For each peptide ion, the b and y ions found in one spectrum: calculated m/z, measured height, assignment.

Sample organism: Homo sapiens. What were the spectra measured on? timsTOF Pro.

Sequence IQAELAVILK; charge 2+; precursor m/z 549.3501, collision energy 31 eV
373.281 65 y3+ | 472.349 69 y4+ | 656.471 92 y6+ |
785.513 35 y7+ | 838.503 66 b8+ | 856.550 100 y8+ |
984.609 55 y9+

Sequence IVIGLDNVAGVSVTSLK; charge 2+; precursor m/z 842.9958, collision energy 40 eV
213.160 15 b2+ | 260.197 17 y2+ | 326.244 13 b3+ |
347.229 9 y3+ | 383.265 43 b4+ | 448.277 34 y4+ |
496.349 10 b5+ | 547.345 9 y5+ | 611.376 8 b6+ |
634.377 39 y6+ | 725.419 31 b7+ | 733.445 13 y7+ |
790.467 47 y8+ | 824.488 45 b8+ | 861.504 100 y9+ |
895.525 9 b9+ | 952.546 10 b10+ | 960.572 18 y10+ |
1051.615 28 b11+ | 1074.615 19 y11+ | 1138.647 2 b12+ |
1189.642 27 y12+ | 1237.715 7 b13+ | 1302.726 12 y13+ |
1338.763 3 b14+ | 1359.748 17 y14+ | 1472.832 6 y15+ |
1571.900 3 y16+

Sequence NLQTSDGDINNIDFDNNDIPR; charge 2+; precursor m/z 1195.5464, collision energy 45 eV
272.172 82 y2+ | 356.193 55 b3+ | 385.256 77 y3+ |
614.326 98 y5+ | 659.299 75 b6+ | 728.369 42 y6+ |
831.348 100 b8+ | 944.432 29 b9+ | 990.464 28 y8+ |
1105.491 17 y9+ | 1446.661 18 y12+ | 1559.745 38 y13+

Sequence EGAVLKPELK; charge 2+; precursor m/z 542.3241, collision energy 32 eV
258.108 82 b3+ | 470.261 53 b5+ | 486.292 100 y4+ |
614.387 74 y5+ | 695.409 65 b7+ | 727.471 40 y6+ |
824.451 50 b8+ | 826.540 89 y7+ | 897.577 50 y8+ |
954.598 53 y9+

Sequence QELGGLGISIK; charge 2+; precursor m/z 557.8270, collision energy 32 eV
347.229 83 y3+ | 517.334 92 y5+ | 630.419 100 y6+ |
687.440 93 y7+ | 744.461 45 y8+ | 857.545 94 y9+ |
986.588 62 y10+

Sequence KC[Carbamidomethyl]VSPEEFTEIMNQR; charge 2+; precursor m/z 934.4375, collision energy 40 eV
388.201 48 b3+ | 475.233 75 b4+ | 548.261 38 y4+ |
661.345 69 y5+ | 701.329 56 b6+ | 790.388 21 y6+ |
891.435 100 y7+ | 1167.546 55 y9+ | 1393.642 48 y11+ |
1480.674 66 y12+ | 1579.742 18 y13+

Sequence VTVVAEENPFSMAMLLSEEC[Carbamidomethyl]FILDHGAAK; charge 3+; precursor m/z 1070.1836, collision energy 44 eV
399.260 62 b4+ | 470.297 87 b5+ | 483.267 100 y5+ |
598.294 77 y6+ | 599.340 54 b6+ | 711.378 98 y7+ |
728.383 86 b7+ | 1184.063 53 y21++ | 1241.084 24 y22++ |
1305.605 73 y23++ | 1370.127 23 y24++ | 1405.645 88 y25++ |
1455.180 66 y26++ | 1506.697 51 b14+

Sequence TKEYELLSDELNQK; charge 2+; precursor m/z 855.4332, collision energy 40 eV
230.150 98 b2+ | 359.193 96 b3+ | 389.214 60 y3+ |
502.298 85 y4+ | 522.256 20 b4+ | 631.341 56 y5+ |
651.298 41 b5+ | 746.368 41 y6+ | 764.383 100 b6+ |
833.400 52 y7+ | 877.467 98 b7+ | 946.484 74 y8+ |
1059.568 41 y9+ | 1079.526 55 b9+ | 1188.611 30 y10+ |
1208.568 45 b10+ | 1351.674 50 y11+ | 1480.717 15 y12+